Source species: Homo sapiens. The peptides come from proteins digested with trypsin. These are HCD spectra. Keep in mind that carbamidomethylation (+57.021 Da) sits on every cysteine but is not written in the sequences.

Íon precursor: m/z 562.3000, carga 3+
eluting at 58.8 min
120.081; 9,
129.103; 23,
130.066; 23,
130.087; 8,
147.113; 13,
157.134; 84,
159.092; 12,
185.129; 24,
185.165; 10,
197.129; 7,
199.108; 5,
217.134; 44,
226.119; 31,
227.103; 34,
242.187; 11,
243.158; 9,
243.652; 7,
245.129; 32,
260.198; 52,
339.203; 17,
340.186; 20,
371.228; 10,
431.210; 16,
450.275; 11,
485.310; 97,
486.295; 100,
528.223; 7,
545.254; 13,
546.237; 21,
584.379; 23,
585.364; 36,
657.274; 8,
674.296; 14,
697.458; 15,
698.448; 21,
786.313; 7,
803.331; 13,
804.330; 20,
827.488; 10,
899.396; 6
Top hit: ALPFWNEEIVPQ(+0.98)IK (confidence 85%)
Modified residues: deamidation on Q12
Chemical formula: C81H121N17O22
Theoretical neutral mass: 1683.8872 Da
Precursor mass error: -5.4 ppm
Explained intensity: 66%
Backbone bonds with an ion: 7 of 13
Order not shown by the fragments: A1-L2, P3-E7, P11-Q12
Fragment matches: [(147.113, "y(1) +K"), (260.198, "y(2) +I"), (486.295, "y(4) +PQ(+0.98)"), (243.652, "y(4)++"), (585.364, "y(5) +V"), (698.448, "y(6) +I"), (827.488, "y(7) +E"), (185.129, "b(2) +AL"), (129.103, "y(1)-H2O"), (130.087, "y(1)-NH3"), (242.187, "y(2)-H2O"), (371.228, "y(3)-H2O"), (157.134, "a(2)"), (197.129, "int(VP)"), (199.108, "int(PQ(+0.98)-CO)"), (217.134, "int(PF-CO)"), (227.103, "int(PQ(+0.98))"), (245.129, "int(PF)"), (340.186, "int(PQ(+0.98)I)"), (431.210, "int(PFW)"), (545.254, "int(PFWN)"), (674.296, "int(PFWNE)"), (120.081, "imm(F)"), (159.092, "imm(W)")]